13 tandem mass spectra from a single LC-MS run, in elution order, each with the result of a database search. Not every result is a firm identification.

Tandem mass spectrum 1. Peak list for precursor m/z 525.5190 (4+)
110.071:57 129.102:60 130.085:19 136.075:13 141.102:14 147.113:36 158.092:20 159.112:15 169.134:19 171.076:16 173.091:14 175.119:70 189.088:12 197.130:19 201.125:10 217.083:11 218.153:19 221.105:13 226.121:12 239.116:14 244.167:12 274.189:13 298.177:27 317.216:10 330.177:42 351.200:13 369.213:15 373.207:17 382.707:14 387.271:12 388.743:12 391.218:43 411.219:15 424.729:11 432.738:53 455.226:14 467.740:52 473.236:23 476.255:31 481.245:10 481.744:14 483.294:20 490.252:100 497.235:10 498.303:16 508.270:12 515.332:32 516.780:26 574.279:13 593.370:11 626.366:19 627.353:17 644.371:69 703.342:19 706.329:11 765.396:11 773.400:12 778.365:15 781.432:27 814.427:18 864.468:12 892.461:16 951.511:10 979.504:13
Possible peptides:
- TDKQPPEKPSHC[Carbamidomethyl]TIYVAK	secure
PTMs: carbamidomethylation on C12
Bond coverage: 9 of 17
Organism: Bos taurus
Fragment assignments: {"y1-H2O": 129.102, "Imm-H": 110.071, "y1": 147.113, "b4": 473.236, "y2": 218.153, "b12²⁺": 703.342, "y1-NH3": 130.085, "b7-H2O": 778.365, "y3²⁺": 159.112, "b4-H2O": 455.226, "b3²⁺": 173.091, "Imm-Y": 136.075, "a2": 189.088, "y13²⁺": 765.396, "b2": 217.083, "y5": 593.370, "y3": 317.216, "y2-NH3": 201.125}

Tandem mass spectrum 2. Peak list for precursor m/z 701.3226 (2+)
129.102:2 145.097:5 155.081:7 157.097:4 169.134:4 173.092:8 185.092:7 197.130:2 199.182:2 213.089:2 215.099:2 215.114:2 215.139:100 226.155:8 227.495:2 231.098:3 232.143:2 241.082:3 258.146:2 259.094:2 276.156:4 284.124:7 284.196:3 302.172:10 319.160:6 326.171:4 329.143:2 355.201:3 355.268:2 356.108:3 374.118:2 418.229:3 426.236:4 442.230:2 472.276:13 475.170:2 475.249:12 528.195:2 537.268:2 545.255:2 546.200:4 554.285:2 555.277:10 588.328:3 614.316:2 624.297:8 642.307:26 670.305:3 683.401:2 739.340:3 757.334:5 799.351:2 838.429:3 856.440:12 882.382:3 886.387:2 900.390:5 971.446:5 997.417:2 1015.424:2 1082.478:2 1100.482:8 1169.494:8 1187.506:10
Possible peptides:
- ATEEDPKEAESPV	secure
PTMs: none
Bond coverage: 6 of 12
Organism: Bos taurus
Fragment assignments: {"y2": 215.139, "int(PKEAES)": 642.307, "y8": 856.440, "b11": 1187.506, "int(PKEAE)": 555.277, "y3": 302.172, "b11-H2O": 1169.494, "b2": 173.092, "int(PK)": 226.155, "b10": 1100.482, "b3-H2O": 284.124, "int(SP)": 185.092, "b2-H2O": 155.081, "b9": 971.446, "a2": 145.097, "b8": 900.390, "int(SP-CO)": 157.097, "b5": 546.200, "int(PKEA)": 426.236, "int(TE)": 231.098, "int(EED-H2O)": 356.108, "y8-H2O": 838.429, "b8-H2O": 882.382, "int(EE-H2O)": 241.082, "int(EED)": 374.118, "b10-H2O": 1082.478, "int(EE)": 259.094, "b5-H2O": 528.195, "int(DP)": 213.089, "y2-H2O": 197.130, "int(KE)": 258.146, "int(TEED)": 475.170}

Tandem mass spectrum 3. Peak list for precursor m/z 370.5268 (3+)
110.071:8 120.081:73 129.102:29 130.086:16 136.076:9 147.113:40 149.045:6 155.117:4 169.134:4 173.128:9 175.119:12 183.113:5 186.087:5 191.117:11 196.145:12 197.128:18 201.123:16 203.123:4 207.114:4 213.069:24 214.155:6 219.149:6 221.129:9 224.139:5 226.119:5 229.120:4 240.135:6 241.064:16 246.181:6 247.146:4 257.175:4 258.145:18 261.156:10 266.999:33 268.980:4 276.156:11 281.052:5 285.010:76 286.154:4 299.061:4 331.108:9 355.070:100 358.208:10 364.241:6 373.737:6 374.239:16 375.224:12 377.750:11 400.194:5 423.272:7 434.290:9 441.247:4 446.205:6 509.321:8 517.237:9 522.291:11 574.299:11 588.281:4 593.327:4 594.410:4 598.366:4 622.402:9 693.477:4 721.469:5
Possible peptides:
- KEGMAAFVEK	secure
PTMs: none
Bond coverage: 7 of 9
Organism: Bos taurus
Fragment assignments: {"Imm-F": 120.081, "y1": 147.113, "y1-H2O": 129.102, "b2": 258.145, "y1-NH3": 130.086, "y3": 375.224, "y4": 522.291, "y2": 276.156, "b5": 517.237, "b2-H2O": 240.135, "b4": 446.205, "b6": 588.281, "y5": 593.327}

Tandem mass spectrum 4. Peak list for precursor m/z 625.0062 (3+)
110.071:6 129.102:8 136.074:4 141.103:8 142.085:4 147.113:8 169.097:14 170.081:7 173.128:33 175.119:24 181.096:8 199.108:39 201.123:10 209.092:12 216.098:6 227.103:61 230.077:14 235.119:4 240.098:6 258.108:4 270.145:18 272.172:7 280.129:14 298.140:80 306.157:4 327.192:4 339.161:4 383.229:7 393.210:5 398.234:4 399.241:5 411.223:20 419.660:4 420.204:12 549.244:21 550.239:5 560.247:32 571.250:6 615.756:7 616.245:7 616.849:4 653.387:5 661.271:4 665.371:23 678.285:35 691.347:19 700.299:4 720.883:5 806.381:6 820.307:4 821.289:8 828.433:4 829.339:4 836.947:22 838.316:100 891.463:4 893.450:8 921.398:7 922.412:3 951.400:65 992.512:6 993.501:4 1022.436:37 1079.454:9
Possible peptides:
- TVSQQPHLDLTPAGRPR	probable
PTMs: none
Bond coverage: 7 of 16
Organism: Bos taurus
Fragment assignments: {"a2": 173.128, "y1": 175.119, "y12²⁺": 665.371, "y15²⁺": 836.947, "b3-H2O": 270.145, "b2": 201.123, "y2": 272.172, "Imm-H": 110.071, "y6": 653.387, "y13-NH3²⁺": 720.883, "y6²⁺": 327.192, "b8": 891.463, "y11²⁺": 616.849, "y15-NH3²⁺": 828.433}

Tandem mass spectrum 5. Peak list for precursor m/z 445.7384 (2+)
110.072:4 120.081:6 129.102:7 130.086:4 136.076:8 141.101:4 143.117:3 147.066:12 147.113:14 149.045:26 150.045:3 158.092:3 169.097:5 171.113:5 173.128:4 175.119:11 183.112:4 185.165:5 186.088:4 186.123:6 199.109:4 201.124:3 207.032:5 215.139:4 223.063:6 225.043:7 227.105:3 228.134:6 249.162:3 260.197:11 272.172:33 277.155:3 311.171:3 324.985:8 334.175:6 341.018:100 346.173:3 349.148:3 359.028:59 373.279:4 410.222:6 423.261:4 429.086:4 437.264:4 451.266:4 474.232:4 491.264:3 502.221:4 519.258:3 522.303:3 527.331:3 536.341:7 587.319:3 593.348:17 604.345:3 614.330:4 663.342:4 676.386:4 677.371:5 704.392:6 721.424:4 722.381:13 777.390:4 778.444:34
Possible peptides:
- APEASFLR	probable
PTMs: none
Bond coverage: 4 of 7
Organism: Bos taurus
Fragment assignments: {"y6": 722.381, "y1": 175.119, "Imm-F": 120.081, "y7²⁺": 410.222, "b2": 169.097, "a2": 141.101, "y1-NH3": 158.092, "y4": 522.303}
Probably co-isolated: IGQGYLIK, 2+, precursor 446.27. Ions: y1 147.113, b2 171.113, y2 260.197, y3 373.279, b5 519.258, y4 536.341, y6 721.424, y7 778.444

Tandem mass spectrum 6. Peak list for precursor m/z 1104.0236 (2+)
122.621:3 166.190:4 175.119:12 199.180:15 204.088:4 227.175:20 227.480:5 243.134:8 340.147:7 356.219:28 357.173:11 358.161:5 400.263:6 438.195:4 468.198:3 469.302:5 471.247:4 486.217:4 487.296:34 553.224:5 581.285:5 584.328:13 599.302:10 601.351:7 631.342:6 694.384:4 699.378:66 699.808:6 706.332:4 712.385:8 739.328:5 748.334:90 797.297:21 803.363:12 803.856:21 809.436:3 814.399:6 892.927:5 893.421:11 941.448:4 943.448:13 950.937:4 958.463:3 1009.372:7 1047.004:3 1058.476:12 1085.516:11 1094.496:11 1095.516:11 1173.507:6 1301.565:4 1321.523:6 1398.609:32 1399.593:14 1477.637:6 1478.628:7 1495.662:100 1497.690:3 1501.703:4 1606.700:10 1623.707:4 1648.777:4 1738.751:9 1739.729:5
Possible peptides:
- LLELDQPPQDDEDPDSPKR	secure
PTMs: none
Bond coverage: 15 of 18
Organism: Bos taurus
Fragment assignments: {"y13": 1495.662, "y13²⁺": 748.334, "y6": 699.378, "y4": 487.296, "y12": 1398.609, "b3": 356.219, "y14-NH3²⁺": 803.856, "b2": 227.175, "a2": 199.180, "b5": 584.328, "y8": 943.448, "y9": 1058.476, "y1": 175.119, "y14-H2O²⁺": 803.363, "prec-NH3²⁺": 1095.516, "y14-NH3": 1606.700, "y15": 1738.751, "b6": 712.385, "int(LE)": 243.134, "int(ELD-H2O)": 340.147, "y13-NH3": 1478.628, "y3": 400.263, "y12²⁺": 699.808, "y7": 814.399, "y13-H2O": 1477.637, "y10": 1173.507, "b4": 469.302, "int(PPQDD)": 553.224, "y13-H2O²⁺": 739.328, "int(ELD)": 358.161, "y11": 1301.565, "int(DQPP)": 438.195, "int(ELDQ)": 486.217, "int(LELD)": 471.247, "y14": 1623.707, "b6-H2O": 694.384, "b7": 809.436}

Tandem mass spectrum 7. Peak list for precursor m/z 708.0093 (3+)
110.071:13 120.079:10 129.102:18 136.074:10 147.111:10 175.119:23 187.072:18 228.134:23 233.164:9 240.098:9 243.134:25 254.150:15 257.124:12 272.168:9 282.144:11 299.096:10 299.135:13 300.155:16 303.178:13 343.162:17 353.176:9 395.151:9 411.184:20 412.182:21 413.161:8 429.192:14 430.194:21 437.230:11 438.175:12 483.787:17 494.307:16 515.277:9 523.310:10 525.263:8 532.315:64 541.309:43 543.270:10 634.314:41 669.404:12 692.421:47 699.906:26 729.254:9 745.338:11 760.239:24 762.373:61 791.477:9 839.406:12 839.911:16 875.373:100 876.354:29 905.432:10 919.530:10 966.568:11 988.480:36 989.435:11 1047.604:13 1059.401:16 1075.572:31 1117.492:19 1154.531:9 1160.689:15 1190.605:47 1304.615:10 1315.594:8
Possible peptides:
- WLHC[Carbamidomethyl]MTDDPPTVKPPTAR	probable
PTMs: carbamidomethylation on C4
Bond coverage: 7 of 17
Fragment assignments: {"y10²⁺": 532.315, "y5": 541.309, "y1": 175.119, "y9²⁺": 483.787, "b8": 1059.401, "Imm-H": 110.071, "b4²⁺": 299.135, "y6": 669.404, "y9": 966.568, "b3": 437.230, "y10-H2O²⁺": 523.310}

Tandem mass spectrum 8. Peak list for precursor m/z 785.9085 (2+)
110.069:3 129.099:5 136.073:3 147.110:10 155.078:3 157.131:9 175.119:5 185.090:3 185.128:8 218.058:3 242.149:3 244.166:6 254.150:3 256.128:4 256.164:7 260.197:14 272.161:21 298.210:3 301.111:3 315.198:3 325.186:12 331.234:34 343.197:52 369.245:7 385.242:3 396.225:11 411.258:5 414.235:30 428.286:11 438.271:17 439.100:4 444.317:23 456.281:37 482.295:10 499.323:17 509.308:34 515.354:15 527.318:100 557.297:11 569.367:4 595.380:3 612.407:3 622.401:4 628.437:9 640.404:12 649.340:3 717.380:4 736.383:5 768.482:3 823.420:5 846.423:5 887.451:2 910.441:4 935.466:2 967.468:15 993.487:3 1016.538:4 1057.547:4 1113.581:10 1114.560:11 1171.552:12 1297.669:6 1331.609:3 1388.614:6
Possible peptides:
- ATTPSPGLEATLQER	probable
PTMs: none
Bond coverage: 6 of 14
Organism: Bos taurus
Fragment assignments: {"y10²⁺": 557.297, "y10": 1113.581, "y12": 1297.669, "y1": 175.119, "y7": 846.423, "y6": 717.380, "y9": 1016.538, "b3-H2O": 256.128, "y12²⁺": 649.340, "b2-H2O": 155.078}
Probably co-isolated: AIGC[Carbamidomethyl]GFGSSGGSSSTIK, 2+, precursor 786.87. Ions: b2 185.128, b3 242.149, y2 260.197, y8 736.383, y10 910.441, y11 967.468, y13 1171.552, y15 1388.614

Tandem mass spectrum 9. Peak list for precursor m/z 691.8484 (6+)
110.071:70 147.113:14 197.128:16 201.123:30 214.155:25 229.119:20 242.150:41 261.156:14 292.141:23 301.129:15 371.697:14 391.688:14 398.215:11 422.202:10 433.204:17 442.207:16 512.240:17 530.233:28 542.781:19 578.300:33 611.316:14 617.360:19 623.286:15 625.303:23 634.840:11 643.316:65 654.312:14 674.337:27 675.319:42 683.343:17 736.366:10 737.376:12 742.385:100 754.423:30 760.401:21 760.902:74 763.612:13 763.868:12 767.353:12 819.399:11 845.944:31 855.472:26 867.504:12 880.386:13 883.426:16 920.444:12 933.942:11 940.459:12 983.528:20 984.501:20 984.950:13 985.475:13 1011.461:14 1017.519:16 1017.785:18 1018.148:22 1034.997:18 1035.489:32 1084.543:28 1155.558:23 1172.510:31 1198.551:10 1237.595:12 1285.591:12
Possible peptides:
- HYQTLVIQLPGHPQHQTVTTTEITHLGTC[Carbamidomethyl]QDVNHNK	probable
PTMs: carbamidomethylation on C29
Bond coverage: 16 of 35
Organism: Bos taurus
Fragment assignments: {"b6": 742.385, "Imm-H": 110.071, "b5": 643.316, "y10": 1172.510, "b4": 530.233, "b7": 855.472, "b5-H2O": 625.303, "int(PGH)": 292.141, "b8": 983.528, "y18²⁺": 1034.997, "y15²⁺": 883.426, "b2": 301.129, "y1": 147.113, "int(PGHPQH)": 654.312, "b6²⁺": 371.697, "y2": 261.156, "y5": 611.316, "y11": 1285.591, "y24³⁺": 920.444, "y16²⁺": 933.942, "y3": 398.215}
Probably co-isolated: DLAGC[Carbamidomethyl]IHGLSNVK, 2+, precursor 692.36. Ions: b2 229.119, y6 617.360, y7 754.423, b7 767.353, y8 867.504, b12 1237.595

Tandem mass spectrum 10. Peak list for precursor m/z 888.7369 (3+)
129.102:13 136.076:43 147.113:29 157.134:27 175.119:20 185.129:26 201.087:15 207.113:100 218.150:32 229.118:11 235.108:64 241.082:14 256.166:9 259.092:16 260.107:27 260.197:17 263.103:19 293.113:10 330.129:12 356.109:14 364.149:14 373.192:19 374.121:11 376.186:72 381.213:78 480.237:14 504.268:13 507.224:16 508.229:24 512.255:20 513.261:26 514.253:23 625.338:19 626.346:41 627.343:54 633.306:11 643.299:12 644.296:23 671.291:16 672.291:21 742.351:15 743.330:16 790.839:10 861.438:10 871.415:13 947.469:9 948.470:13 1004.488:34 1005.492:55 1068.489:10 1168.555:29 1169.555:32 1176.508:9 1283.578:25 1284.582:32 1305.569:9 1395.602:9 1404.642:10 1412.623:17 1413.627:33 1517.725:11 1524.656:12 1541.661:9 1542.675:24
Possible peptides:
- ALAEEVEVQDGPNEDGEM[Oxidation]FMRPGK	uncertain
- ALAEEVEVQDGPNEDGEMFM[Oxidation]RPGK	uncertain
The site of the modification is ambiguous.
Organism: Bos taurus
Fragment assignments (first sequence): {"y1": 147.113, "a2": 157.134, "b2": 185.129, "b5": 514.253, "b7": 742.351, "y1-H2O": 129.102, "y14²⁺": 790.839, "y9": 1068.489, "b3": 256.166}
Probably co-isolated: AYEEDYGSNLEEDIK, 2+, precursor 887.89. Ions: b2 235.108, y2 260.197, b3 364.149, y4 504.268, y5 633.306, y8 947.469, y9 1004.488

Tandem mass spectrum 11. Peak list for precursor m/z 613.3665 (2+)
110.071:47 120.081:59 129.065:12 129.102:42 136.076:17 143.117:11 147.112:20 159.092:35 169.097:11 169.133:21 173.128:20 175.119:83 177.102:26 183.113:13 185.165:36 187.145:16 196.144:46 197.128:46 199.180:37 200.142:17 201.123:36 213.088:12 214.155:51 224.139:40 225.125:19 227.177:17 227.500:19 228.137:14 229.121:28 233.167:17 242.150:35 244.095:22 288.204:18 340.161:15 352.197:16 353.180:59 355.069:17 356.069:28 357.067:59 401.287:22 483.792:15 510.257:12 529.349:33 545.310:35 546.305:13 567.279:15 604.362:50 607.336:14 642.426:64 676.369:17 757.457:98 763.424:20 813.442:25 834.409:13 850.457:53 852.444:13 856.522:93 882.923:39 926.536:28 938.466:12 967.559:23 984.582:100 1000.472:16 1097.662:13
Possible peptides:
- QLQVDLQILR	secure
PTMs: none
Bond coverage: 9 of 9
Organism: Bos taurus
Fragment assignments: {"y8": 984.582, "y6": 757.457, "y7": 856.522, "y1": 175.119, "y5": 642.426, "b3-NH3": 353.180, "a2": 214.155, "prec-H2O²⁺": 604.362, "b2-H2O": 224.139, "int(IL-CO)": 199.180, "b2": 242.150, "y4": 529.349, "y8-NH3": 967.559, "y3": 401.287, "b2-NH3": 225.125, "y2": 288.204, "int(IL)": 227.177, "b3-H2O": 352.197, "y8-H2O²⁺": 483.792, "b5-NH3": 567.279, "y9": 1097.662}

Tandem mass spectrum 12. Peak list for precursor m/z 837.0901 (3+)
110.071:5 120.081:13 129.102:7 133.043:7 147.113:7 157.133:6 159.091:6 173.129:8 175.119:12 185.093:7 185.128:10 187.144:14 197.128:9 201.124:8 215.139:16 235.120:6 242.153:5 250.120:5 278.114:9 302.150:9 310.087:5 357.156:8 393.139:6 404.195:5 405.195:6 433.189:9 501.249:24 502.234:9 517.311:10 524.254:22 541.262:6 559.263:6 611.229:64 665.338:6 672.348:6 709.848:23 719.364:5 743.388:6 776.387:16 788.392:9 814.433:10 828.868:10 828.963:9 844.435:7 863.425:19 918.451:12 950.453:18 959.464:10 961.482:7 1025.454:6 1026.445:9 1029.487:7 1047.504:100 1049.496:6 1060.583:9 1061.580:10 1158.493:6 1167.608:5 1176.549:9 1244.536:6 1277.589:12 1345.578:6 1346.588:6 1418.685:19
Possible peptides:
- ISSGGSFSVLGVPAGPHPDVFPPC[Carbamidomethyl]K	probable
PTMs: carbamidomethylation on C24
Bond coverage: 7 of 24
Organism: Bos taurus
Fragment assignments: {"y4": 501.249, "y13²⁺": 709.848, "y13": 1418.685, "Imm-F": 120.081, "y8": 959.464, "y10-NH3": 1176.549, "b2": 201.124, "a2": 173.129, "Imm-C(cam)": 133.043, "y1": 147.113, "y1-H2O": 129.102, "y16²⁺": 844.435, "y3": 404.195, "Imm-H": 110.071}

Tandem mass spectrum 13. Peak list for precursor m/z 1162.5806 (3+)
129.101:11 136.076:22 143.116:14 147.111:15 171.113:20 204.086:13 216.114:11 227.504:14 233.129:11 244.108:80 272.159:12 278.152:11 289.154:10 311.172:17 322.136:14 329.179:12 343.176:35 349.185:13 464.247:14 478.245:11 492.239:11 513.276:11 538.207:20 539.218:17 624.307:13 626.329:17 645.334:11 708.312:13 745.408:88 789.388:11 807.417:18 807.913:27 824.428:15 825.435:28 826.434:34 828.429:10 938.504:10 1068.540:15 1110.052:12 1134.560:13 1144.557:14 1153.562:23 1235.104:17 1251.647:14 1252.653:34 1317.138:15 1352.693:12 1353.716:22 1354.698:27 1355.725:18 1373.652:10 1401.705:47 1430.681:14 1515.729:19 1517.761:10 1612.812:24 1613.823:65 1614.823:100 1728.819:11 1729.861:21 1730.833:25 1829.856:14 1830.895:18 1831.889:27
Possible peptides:
- GWVLGINNYYSFASQQQKPEDTTIPSTELAK	uncertain
- GWVLGLNNYYSFASQQQKPEDTTIPSTELAK	uncertain
The I/L forms fit the peaks equally well.
Fragment assignments (first sequence): {"y7": 745.408, "b2": 244.108, "y13": 1401.705, "b3": 343.176, "y29-H2O²⁺": 1612.812, "y21²⁺": 1153.562, "Imm-Y": 136.076, "y27²⁺": 1515.729, "y22²⁺": 1235.104, "y1": 147.111, "y21-H2O²⁺": 1144.557, "y25²⁺": 1430.681, "y5-H2O²⁺": 272.159, "y20²⁺": 1110.052, "b5": 513.276, "a2": 216.114, "y1-H2O": 129.101, "y24²⁺": 1373.652}

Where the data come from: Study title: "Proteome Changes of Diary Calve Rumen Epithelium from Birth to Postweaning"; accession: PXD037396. Organism of origin: Bos taurus. The sample was digested using trypsin. Instrument: Q Exactive HF, HCD.